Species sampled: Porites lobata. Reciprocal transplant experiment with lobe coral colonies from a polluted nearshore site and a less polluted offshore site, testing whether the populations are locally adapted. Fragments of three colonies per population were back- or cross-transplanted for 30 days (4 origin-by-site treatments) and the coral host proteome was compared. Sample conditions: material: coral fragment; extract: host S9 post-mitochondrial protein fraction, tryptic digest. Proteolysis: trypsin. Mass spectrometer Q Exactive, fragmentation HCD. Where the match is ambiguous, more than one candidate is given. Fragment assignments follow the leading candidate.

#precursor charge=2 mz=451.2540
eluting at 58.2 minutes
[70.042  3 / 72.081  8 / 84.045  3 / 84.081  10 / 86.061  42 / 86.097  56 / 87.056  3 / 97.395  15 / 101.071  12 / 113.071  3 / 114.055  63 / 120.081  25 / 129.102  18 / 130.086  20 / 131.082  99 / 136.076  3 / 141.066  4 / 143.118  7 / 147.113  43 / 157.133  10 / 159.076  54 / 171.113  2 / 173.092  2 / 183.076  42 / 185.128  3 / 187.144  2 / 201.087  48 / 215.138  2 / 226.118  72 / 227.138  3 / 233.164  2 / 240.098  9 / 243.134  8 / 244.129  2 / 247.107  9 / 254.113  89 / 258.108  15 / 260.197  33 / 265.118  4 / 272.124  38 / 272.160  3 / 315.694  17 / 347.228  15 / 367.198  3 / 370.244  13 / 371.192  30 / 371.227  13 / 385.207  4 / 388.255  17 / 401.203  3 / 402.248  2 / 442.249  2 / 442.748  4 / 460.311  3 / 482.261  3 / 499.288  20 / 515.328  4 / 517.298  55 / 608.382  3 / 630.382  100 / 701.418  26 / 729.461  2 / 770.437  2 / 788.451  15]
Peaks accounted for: 147.11 = y1; 260.20 = y2; 388.26 = y3; 517.30 = y4; 630.38 = y5; 315.69 = y5++; 701.42 = y6; 788.45 = y7; 114.06 = b1; 201.09 = b2; 272.12 = b3; 385.21 = b4; 129.10 = y1-H2O; 130.09 = y1-NH3; 370.24 = y3-H2O; 371.23 = y3-NH3; 499.29 = y4-H2O; 770.44 = y7-H2O; 183.08 = b2-H2O; 254.11 = b3-H2O; 367.20 = b4-H2O; 86.06 = a1; 173.09 = a2; 244.13 = a3; 442.25 = precursor-H2O++; 131.08 = internal-SA-CO; 141.07 = internal-SA-H2O; 157.13 = internal-AL-CO; 159.08 = internal-SA; 185.13 = internal-AL; 215.14 = internal-LE-CO; 240.10 = internal-EQ-H2O; 243.13 = internal-LE; 258.11 = internal-EQ; 272.16 = internal-SAL; 371.19 = internal-LEQ; 401.20 = internal-SALE; 84.05 = imm. E-H2O; 84.08 = imm. K-NH3; 86.10 = imm. L/I; 101.07 = imm. Q
Peptide: (ac)-ASALEQLK (0.99)
Molecular formula: C39H68N10O14
Calculated mass: 900.4916 Da
Backbone bonds with an ion: 7 of 7
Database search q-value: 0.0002